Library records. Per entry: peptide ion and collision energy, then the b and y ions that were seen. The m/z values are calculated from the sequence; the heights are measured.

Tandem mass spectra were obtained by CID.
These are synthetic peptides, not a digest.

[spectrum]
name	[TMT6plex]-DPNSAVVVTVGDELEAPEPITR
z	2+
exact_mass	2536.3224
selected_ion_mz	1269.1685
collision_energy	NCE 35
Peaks
<442.250, 2> = b2; <486.303, 36> = y4; <556.293, 8> = b3; <615.346, 6> = y5;
<643.325, 16> = b4; <663.830, 1> = y12^2; <712.399, 28> = y6; <713.365, 8> = y13^2;
<714.362, 39> = b5; <763.888, 1> = y14^2; <783.436, 70> = y7; <813.430, 68> = b6;
<862.957, 1> = y16^2; <912.499, 82> = b7; <948.010, 1> = y18^2; <991.526, 2> = y19^2;
<1011.567, 80> = b8; <1025.563, 24> = y9; <1097.073, 5> = y21^2; <1112.615, 30> = b9;
<1154.605, 84> = y10; <1211.683, 21> = b10; <1326.654, 79> = y12; <1383.732, 49> = b12;
<1425.722, 26> = y13; <1512.774, 15> = b13; <1526.770, 100> = y14; <1625.858, 81> = b14;
<1724.906, 63> = y16; <1754.901, 34> = b15; <1823.975, 29> = y17; <1825.938, 28> = b16;
<1895.012, 9> = y18; <1922.991, 1> = b17; <1982.044, 7> = y19

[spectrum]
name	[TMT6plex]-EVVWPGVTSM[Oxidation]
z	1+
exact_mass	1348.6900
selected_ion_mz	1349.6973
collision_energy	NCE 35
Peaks
<458.281, 17> = b2; <557.350, 46> = b3; <607.276, 20> = y6; <743.429, 100> = b4;
<793.355, 20> = y7; <840.482, 4> = b5; <892.423, 2> = y8; <897.503, 11> = b6;
<991.492, 1> = y9; <996.572, 44> = b7; <1097.619, 19> = b8; <1184.651, 20> = b9

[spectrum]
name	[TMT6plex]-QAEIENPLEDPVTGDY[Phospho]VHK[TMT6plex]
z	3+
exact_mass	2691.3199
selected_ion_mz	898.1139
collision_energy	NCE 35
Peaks
<358.229, 3> = b1; <376.276, 19> = y1; <428.220, 6> = y4^2; <429.266, 3> = b2;
<485.733, 3> = y5^2; <513.335, 21> = y2; <514.244, 11> = y6^2; <558.308, 11> = b3;
<564.768, 22> = y7^2; <612.403, 8> = y3; <614.302, 8> = y8^2; <662.829, 100> = y9^2;
<671.393, 10> = b4; <720.342, 19> = y10^2; <784.863, 5> = y11^2; <800.435, 18> = b5;
<841.405, 9> = y12^2; <855.433, 12> = y4; <889.932, 5> = y13^2; <914.478, 43> = b6;
<946.953, 3> = y14^2; <970.460, 6> = y5; <1011.531, 2> = b7; <1027.481, 19> = y6;
<1068.017, 2> = y16^2; <1124.615, 9> = b8; <1128.529, 16> = y7; <1159.033, 6> = b18^2;
<1168.057, 3> = y18^2; <1227.597, 5> = y8; <1253.657, 18> = b9; <1324.650, 14> = y9;
<1368.684, 54> = b10; <1439.677, 5> = y10; <1564.806, 6> = b12; <1665.853, 2> = b13

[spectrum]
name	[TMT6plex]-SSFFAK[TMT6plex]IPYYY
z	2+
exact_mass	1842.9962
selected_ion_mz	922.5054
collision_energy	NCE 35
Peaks
<317.202, 3> = b1; <345.145, 7> = y2; <404.234, 4> = b2; <551.303, 11> = b3;
<563.837, 87> = b6^2; <605.261, 21> = y4; <620.379, 100> = b7^2; <647.358, 4> = y8^2;
<668.905, 8> = b8^2; <698.371, 13> = b4; <718.345, 7> = y5; <750.437, 71> = b9^2;
<769.408, 13> = b5; <831.968, 88> = b10^2; <1075.603, 11> = y6; <1126.666, 37> = b6;
<1146.640, 10> = y7; <1239.750, 64> = b7; <1293.708, 8> = y8; <1440.776, 3> = y9;
<1499.866, 1> = b9; <1527.808, 4> = y10

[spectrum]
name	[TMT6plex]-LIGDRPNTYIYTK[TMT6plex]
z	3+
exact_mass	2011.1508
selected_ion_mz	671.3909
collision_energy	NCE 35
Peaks
<343.254, 33> = b1; <376.276, 50> = y1; <377.239, 8> = y4^2; <392.748, 25> = b5^2;
<456.338, 25> = b2; <477.323, 33> = y2; <498.295, 8> = b7^2; <513.360, 8> = b3;
<548.819, 17> = b8^2; <614.842, 17> = y8^2; <628.387, 92> = b4; <630.351, 17> = b9^2;
<640.387, 100> = y3; <686.893, 33> = b10^2; <692.893, 92> = y9^2; <753.471, 42> = y4;
<768.425, 25> = b11^2; <778.917, 33> = y11^2; <784.488, 8> = b5; <818.948, 17> = b12^2;
<835.459, 100> = y12^2; <916.534, 17> = y5; <1228.677, 25> = y8; <1372.779, 8> = b10

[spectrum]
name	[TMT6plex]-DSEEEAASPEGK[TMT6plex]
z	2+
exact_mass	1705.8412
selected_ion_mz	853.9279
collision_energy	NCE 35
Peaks
<345.197, 17> = b1; <376.276, 6> = y1; <432.229, 9> = b2; <433.297, 45> = y2;
<561.272, 26> = b3; <562.340, 9> = y3; <659.393, 100> = y4; <690.314, 33> = b4;
<746.425, 65> = y5; <817.462, 38> = y6; <819.357, 51> = b5; <888.499, 42> = y7;
<890.394, 52> = b6; <961.431, 68> = b7; <1017.541, 28> = y8; <1048.463, 75> = b8;
<1145.516, 2> = b9; <1146.584, 25> = y9; <1274.559, 32> = b10; <1275.627, 17> = y10;
<1331.580, 4> = b11; <1362.659, 26> = y11

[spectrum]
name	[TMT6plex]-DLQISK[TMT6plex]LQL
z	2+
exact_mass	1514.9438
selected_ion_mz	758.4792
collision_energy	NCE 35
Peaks
<345.197, 31> = b1; <458.281, 14> = b2; <529.842, 1> = y7^2; <572.361, 65> = b6^2;
<586.340, 45> = b3; <628.903, 55> = b7^2; <692.932, 100> = b8^2; <699.424, 27> = b4;
<730.502, 13> = y4; <786.456, 7> = b5; <817.534, 46> = y5; <930.619, 29> = y6;
<1058.677, 20> = y7; <1143.714, 3> = b6; <1171.761, 24> = y8; <1256.798, 3> = b7